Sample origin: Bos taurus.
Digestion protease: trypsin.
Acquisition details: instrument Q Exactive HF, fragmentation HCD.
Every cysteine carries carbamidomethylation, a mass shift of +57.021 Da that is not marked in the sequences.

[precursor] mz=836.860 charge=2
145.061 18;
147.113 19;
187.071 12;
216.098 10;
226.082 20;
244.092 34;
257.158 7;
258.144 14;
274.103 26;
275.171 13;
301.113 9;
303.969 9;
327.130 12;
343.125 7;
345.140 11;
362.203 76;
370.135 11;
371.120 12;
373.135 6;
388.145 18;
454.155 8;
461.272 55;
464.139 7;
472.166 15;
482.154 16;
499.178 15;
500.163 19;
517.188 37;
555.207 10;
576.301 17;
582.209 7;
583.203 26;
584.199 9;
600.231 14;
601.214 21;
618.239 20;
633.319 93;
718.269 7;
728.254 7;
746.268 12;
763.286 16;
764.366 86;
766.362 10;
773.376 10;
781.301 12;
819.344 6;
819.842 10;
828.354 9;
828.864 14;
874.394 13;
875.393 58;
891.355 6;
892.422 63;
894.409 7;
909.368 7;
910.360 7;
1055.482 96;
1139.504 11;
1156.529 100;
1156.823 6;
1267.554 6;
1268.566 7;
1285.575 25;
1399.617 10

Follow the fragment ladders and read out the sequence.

Precursor m/z 836.860 at 2+ works out to 1671.705 Da neutral mass.

y ions, from the C-terminus, starting at water plus a proton (19.018):
y1 147.113: +128.095 = K
y2 275.171: +128.058 = Q
y3 362.203: +87.032 = S
y4 461.272: +99.069 = V
y5 576.301: +115.029 = D
y6 633.319: +57.018 = G
y7 764.366: +131.047 = M
y8 892.422: +128.056 = Q
y9 1055.482: +163.060 = Y
y10 1156.529: +101.047 = T
y11 1285.575: +129.046 = E
y12 1399.617: +114.042 = N
What is left from the last y ion to MH+: 273.10 = a gap that could be C(+57.02) + L/I, or S + W

The b series goes from the N-terminus, and its starting value is a proton (1.007):
b2 145.061: +144.054 = a gap that could be G + S
b3 274.103: +129.042 = E
b4 388.145: +114.042 = N
b5 517.188: +129.043 = E
b6 618.239: +101.051 = T
b7 781.301: +163.062 = Y
b8 909.368: +128.067 = Q

These singly charged ions give only part of the sequence: <144.054>ENETYQMGDVSQK.

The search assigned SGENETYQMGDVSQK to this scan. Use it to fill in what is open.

144.054 Da is SG, whose residues add up to 144.053.
Calculated mass 1671.705 Da; observed 1671.705 Da.

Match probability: 99%
Peaks accounted for:
  1156.529 y10
  1055.482 y9
  633.319 y6
  764.366 y7
  362.203 y3
  892.422 y8
  875.393 y8-NH3
  461.272 y4
  517.188 b5
  244.092 EN internal
  274.103 b3
  1285.575 y11
  601.214 b6-NH3
  618.239 b6
  226.082 EN-H2O internal
  147.113 y1
  500.163 b5-NH3
  388.145 b4
  145.061 b2
  576.301 y5
  763.286 b7-H2O
  499.178 b5-H2O
  600.231 b6-H2O
  258.144 y2-NH3
  275.171 y2
  371.120 b4-NH3
  781.301 b7
  327.130 NET-H2O internal
  187.071 GE internal
  1139.504 y10-NH3
  370.135 b4-H2O
  345.140 NET internal
  1399.617 y12
  216.098 SQ internal
  301.113 GEN internal
  828.354 precursor-NH3^2
  909.368 b8
  1268.566 y11-H2O isotope
  1267.554 y11-H2O
  891.355 b8-H2O
  373.135 ENE internal